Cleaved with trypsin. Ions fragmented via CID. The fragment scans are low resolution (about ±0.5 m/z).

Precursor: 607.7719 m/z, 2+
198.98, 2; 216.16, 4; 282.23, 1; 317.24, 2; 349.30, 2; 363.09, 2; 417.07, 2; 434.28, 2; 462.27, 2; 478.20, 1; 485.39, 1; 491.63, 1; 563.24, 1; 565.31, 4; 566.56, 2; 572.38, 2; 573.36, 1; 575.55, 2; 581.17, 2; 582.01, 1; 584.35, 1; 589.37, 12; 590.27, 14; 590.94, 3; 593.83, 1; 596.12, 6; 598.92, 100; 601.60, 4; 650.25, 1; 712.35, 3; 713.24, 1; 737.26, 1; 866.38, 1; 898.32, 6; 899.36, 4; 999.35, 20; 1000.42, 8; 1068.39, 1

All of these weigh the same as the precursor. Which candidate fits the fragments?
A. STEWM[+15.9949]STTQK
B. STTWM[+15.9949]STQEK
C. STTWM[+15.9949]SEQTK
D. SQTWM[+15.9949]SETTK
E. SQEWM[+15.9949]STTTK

Chosen: D (SQTWM[+15.9949]SETTK). Matched ions (b and y): 2 for A, 1 for B, 1 for C, 12 for D and 5 for E.

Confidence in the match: 99%
Peak annotations:
598.92 parent-H2O++
999.35 y(8)
1000.42 y(8) isotope
898.32 y(7)
565.31 y(5)
216.16 b(2)
899.36 y(7) isotope
712.35 y(6)
317.24 b(3)
713.24 y(6) isotope